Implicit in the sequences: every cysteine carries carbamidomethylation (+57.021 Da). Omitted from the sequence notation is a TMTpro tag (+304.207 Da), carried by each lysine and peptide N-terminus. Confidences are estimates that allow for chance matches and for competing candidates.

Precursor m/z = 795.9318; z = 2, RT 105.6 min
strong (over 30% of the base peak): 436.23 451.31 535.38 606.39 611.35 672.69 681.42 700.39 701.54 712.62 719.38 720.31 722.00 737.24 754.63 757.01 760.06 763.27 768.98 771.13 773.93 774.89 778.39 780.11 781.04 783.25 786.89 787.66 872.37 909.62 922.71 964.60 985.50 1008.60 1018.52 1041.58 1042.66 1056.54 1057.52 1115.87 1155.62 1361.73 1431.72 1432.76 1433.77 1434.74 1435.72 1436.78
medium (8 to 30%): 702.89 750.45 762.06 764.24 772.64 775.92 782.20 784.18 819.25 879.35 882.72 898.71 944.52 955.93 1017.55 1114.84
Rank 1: MVALCTCK
Match probability: 0.99
Calculated mass: 1589.8589 Da | Precursor error: -6.2 ppm | Intensity explained: 27% | Backbone bonds with an ion: 7 of 7 | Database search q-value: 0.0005 | From protein: CDGSH iron-sulfur domain-containing protein 3, mitochondrial (CISD3, P0C7P0) | Species: Homo sapiens | Residues the ladder does not order: none
What each peak is: [(436.23, "b1"), (451.31, "y1"), (535.38, "b2"), (606.39, "b3"), (611.35, "y2"), (719.38, "b4"), (720.31, "b4 13C"), (786.89, "precursor-H2O²⁺"), (872.37, "y4"), (879.35, "b5"), (985.50, "y5"), (1056.54, "y6"), (1057.52, "y6 13C"), (1155.62, "y7")]

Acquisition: Species of origin: Homo sapiens. Conditions of this sample: strain: HEK293A; material: cells; extract: streptavidin pulldown of biotinylated proteins; multiplexed conditions: Galphaq(Q209L)-TurboID, Galphaq(wild type)-TurboID, TurboID-CaaX control. Digestion protease: trypsin. Precursors were fragmented using CID; instrument: Orbitrap Fusion. MS2 resolution: low (0.5 m/z tolerance).